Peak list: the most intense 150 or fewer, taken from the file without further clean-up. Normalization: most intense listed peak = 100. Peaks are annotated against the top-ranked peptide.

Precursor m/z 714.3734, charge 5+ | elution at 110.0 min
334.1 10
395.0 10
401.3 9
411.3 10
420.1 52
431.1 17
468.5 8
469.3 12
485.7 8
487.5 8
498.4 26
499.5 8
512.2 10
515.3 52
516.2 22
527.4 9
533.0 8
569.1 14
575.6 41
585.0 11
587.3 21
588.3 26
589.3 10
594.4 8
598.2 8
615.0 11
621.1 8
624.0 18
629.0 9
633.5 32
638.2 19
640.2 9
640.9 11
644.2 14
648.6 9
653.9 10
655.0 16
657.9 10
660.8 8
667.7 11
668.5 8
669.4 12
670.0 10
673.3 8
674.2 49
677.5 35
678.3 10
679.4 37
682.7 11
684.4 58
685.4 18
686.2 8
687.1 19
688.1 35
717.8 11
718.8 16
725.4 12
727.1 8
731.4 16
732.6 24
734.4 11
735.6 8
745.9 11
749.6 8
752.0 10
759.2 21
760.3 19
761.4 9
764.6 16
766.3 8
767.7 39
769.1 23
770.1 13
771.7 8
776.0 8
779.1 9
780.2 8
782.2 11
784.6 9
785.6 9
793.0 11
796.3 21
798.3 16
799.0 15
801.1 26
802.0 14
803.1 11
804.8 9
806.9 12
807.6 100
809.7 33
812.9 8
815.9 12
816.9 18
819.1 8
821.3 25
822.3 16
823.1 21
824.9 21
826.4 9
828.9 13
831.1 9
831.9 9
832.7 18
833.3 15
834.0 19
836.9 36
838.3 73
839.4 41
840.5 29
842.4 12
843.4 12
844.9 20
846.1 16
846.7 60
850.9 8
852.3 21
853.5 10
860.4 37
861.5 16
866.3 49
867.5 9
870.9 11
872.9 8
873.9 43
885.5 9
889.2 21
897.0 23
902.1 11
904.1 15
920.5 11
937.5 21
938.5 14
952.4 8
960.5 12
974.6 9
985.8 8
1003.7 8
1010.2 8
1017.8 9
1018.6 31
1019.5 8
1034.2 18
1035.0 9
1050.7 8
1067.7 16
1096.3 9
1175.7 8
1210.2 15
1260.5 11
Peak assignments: 515.3 -> y4 | 644.2 -> y5 +E | 838.3 -> y7 +HG | 937.5 -> y8 +V | 598.2 -> y16(3+) | 960.5 -> y17(2+) +Q | 1034.2 -> y18(2+) +F | 836.9 -> y22(3+) | 334.1 -> b3 +DAF | 731.4 -> b6 +IRK | 860.4 -> b7 +E | 1175.7 -> b10 +ISD | 889.2 -> b15(2+) | 679.4 -> b17(3+) +EE | 1067.7 -> b18(2+) +V | 1096.3 -> b19(2+) +G | 1210.2 -> b21(2+) +LD | 516.2 -> y4 M+1 | 839.4 -> y7 M+1 | 861.5 -> b7 M+1 | 938.5 -> y8 M+1
Proposed peptides:
1. DAFIRKEISDVVKFQEEVGLDVLVHGEPERN: confident, 99%
Elemental formula: C158H251N43O51; Calculated monoisotopic mass: 3566.8369 Da; Matched intensity: 19%; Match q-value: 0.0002; Protein: Probable 5-methyltetrahydropteroyltriglutamate--homocysteine methyltransferase (met26, Q9UT19); Organism: Schizosaccharomyces pombe; Neutral mass: 3566.831 Da; Order taken from the database: D1-F3, I4-K6, I8-S9, V11-K13, L20-D21, V22-L23, H25-G26, P28-N31

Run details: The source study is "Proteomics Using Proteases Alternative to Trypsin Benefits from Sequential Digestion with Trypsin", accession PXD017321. The sample comes from Schizosaccharomyces pombe OY26. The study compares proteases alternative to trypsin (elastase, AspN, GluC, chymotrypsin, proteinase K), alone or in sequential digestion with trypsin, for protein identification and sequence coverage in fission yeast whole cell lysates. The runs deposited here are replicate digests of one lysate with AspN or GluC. The sample: strain: oy26; material: whole cell lysate; extract: in-gel digest with AspN. Digestion protease: Asp-N. Instrument: LTQ Orbitrap Elite; fragmentation: CID. Fragment m/z values are accurate only to about 0.5.